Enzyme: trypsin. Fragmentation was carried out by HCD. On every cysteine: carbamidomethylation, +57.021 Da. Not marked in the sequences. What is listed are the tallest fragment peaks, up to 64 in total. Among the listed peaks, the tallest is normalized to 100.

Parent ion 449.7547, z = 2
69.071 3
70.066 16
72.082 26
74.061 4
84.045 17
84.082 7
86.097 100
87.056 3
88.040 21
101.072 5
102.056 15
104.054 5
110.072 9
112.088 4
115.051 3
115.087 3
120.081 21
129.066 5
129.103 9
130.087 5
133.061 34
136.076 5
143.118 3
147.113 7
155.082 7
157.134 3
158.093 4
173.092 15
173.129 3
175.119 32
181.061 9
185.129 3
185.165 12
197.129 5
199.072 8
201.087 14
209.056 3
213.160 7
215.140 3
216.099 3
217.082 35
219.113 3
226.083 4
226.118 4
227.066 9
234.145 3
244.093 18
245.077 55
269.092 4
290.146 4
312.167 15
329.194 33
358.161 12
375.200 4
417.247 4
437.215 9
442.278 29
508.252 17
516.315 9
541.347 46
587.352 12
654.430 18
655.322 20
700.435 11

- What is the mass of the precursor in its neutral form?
  897.495 Da, from (m/z − 1.00728) × 2.

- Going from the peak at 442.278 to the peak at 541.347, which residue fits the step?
  Between the peaks lies a gap of 99.069, matching valine (V), for which the residue mass is 99.068.

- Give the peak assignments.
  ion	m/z
y1 +R	175.12
y3 +PG	329.19
y4 +I	442.28
y5 +V	541.35
y6 +I	654.43
b2 +DE	245.08
b3 +I	358.16
y1-NH3	158.09
y3-NH3	312.17
b2-H2O	227.07
a1	88.04
a2	217.08
int(PG)	155.08
int(IV-CO)	185.17
int(IV)	213.16
immonium P	70.07
immonium V	72.08
immonium E-H2O	84.05
immonium L/I	86.10
immonium E	102.06
immonium R-NH3	112.09

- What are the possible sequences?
  DEIVIPGR, probability 0.99